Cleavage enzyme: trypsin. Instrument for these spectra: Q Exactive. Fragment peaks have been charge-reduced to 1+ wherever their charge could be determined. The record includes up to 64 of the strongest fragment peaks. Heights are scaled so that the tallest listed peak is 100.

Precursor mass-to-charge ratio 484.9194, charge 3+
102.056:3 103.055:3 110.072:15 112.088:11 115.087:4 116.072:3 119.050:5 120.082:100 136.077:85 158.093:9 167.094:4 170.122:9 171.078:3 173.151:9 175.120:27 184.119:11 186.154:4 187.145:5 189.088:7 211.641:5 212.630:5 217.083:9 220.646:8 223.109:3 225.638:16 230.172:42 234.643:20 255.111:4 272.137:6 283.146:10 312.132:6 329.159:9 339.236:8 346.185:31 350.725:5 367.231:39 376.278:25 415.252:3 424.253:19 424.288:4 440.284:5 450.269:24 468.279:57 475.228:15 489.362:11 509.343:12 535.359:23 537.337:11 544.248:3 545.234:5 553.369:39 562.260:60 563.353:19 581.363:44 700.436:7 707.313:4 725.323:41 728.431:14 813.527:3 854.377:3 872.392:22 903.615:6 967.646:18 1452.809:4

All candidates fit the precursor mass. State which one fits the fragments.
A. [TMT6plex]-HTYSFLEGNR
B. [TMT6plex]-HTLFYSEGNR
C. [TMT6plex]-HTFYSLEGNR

B: [TMT6plex]-HTLFYSEGNR. In terms of matched b and y ions, the counts are 7 for A, 12 for B and 7 for C.

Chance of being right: 99%
Labelled peaks: 120.082 [imm(F)]; 136.077 [imm(Y)]; 562.260 [y5]; 468.279 [b2]; 581.363 [b3]; 230.172 [whole tag]; 725.323 [y6]; 367.231 [b1]; 553.369 [a3]; 346.185 [y3]; 175.120 [y1]; 450.269 [b2-H2O]; 872.392 [y7]; 234.643 [b2^2+]; 563.353 [b3-H2O]; 225.638 [b2-H2O^2+]; 475.228 [y4]; 110.072 [imm(H)]; 728.431 [b4]; 112.088 [imm(R-NH3)]; 184.119 [b1^2+]; 158.093 [y1-NH3]; 329.159 [y3-NH3]; 217.083 [int SE]; 339.236 [a1]; 700.436 [a4]; 189.088 [int SE-CO]; 272.137 [y2-NH3]; 440.284 [a2]; 545.234 [y5-NH3]; 707.313 [y6-H2O]; 102.056 [imm(E)]; 854.377 [y7-H2O]; 544.248 [y5-H2O]